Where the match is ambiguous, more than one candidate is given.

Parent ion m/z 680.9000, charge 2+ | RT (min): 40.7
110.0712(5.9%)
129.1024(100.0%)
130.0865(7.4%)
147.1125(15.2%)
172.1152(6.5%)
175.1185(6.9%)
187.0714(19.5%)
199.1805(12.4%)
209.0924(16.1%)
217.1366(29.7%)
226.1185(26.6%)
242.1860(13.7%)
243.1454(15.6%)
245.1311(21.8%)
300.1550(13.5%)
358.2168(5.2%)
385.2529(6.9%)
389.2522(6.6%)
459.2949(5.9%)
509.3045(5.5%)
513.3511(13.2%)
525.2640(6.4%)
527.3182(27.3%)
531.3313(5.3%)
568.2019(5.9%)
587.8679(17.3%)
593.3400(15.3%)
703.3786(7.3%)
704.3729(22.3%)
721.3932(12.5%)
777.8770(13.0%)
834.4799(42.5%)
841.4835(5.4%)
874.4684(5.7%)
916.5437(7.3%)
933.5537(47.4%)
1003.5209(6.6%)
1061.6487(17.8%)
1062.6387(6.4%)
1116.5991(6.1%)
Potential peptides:
1. GEIKVLQGFNKK (0.99)
Modified residues: none
Theoretical neutral mass: 1359.7874 Da
Intensity explained: 64%
Organism: Homo sapiens
Observed mass: 1359.785 Da
Residues the ladder does not order: G1-E2, G8-F9, N10-K11
Interpreted peaks:
mz,ion
129.1024,y1-H2O
130.0865,y1-NH3
147.1125,y1
187.0714,b2
242.1860,internal-IK
243.1454,internal-NK
300.1550,b3
389.2522,y3
509.3045,b5-H2O
527.3182,b5
531.3313,y9++
587.8679,y10++
593.3400,y5
704.3729,y6-NH3
721.3932,y6
834.4799,y7
933.5537,y8
1061.6487,y9

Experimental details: In terms of species, the sample is from Homo sapiens. The spectra were recorded with HCD fragmentation.